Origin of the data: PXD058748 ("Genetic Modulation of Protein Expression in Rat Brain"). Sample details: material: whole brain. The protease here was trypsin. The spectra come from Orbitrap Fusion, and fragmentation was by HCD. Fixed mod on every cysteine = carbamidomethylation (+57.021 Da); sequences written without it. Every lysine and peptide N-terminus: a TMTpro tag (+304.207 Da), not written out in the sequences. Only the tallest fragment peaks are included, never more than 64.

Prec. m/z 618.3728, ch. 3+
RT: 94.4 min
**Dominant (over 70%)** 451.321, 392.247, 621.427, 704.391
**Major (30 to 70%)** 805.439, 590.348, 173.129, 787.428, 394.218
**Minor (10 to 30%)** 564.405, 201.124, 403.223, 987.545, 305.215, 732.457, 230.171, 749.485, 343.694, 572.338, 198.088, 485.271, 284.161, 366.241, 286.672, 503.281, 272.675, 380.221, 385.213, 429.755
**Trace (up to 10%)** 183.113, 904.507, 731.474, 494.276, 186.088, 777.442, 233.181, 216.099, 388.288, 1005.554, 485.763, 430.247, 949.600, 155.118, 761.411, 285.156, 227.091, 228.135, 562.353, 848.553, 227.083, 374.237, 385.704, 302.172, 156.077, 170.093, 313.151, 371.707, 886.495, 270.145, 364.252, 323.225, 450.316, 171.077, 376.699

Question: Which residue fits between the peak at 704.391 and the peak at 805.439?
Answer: The difference is 101.048, which corresponds to threonine (T), residue mass 101.048.

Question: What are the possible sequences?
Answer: SPTNTVTVQGLK
ID confidence: 0.99

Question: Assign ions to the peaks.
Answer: 451.321 = y1 | 564.405 = y2 | 621.427 = y3 | 749.485 = y4 | 848.553 = y5 | 949.600 = y6 | 392.247 = b1 | 590.348 = b3 | 704.391 = b4 | 805.439 = b5 | 904.507 = b6 | 1005.554 = b7 | 731.474 = y4-H2O | 732.457 = y4-NH3 | 572.338 = b3-H2O | 787.428 = b5-H2O | 886.495 = b6-H2O | 987.545 = b7-H2O | 364.252 = a1 | 562.353 = a3 | 777.442 = a5 | 173.129 = TV-CO internal | 183.113 = TV-H2O internal | 186.088 = QG internal | 198.088 = TN-H2O internal | 201.124 = TV internal | 216.099 = TN internal | 228.135 = VQ internal | 284.161 = TVT-H2O internal | 285.156 = VQG internal | 302.172 = TVT internal | 313.151 = PTN internal | 305.215 = whole tag

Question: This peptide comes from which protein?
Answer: receptor protein-tyrosine kinase (Ephb2, F1MAJ0), residues 601 to 612 (shared; other genes: 1).